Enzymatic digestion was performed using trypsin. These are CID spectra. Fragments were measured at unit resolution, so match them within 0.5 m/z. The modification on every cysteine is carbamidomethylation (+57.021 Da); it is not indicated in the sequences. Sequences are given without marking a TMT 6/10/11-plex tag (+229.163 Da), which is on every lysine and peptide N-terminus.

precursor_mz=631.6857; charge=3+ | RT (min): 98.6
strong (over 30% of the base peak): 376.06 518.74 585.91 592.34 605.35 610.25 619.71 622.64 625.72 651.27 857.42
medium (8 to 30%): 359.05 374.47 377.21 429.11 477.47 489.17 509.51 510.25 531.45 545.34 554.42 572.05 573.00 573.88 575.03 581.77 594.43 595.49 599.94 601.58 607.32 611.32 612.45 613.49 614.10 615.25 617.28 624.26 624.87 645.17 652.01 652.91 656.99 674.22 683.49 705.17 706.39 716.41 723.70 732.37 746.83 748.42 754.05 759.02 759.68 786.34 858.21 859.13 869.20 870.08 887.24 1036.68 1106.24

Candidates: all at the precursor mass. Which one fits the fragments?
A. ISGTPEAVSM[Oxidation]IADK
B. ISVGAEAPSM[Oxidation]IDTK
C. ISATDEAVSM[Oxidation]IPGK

B.

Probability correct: 0.99
Assignments:
376.06 y_1
377.21 y_1 isotope
429.11 b_7(2+)
518.74 y_7(2+)
554.42 y_8(2+)
585.91 b_10-H2O(2+)
592.34 y_3
625.72 precursor-H2O(3+)
651.27 b_11(2+)
705.17 y_4
732.37 y_12(2+)
786.34 b_6
857.42 b_7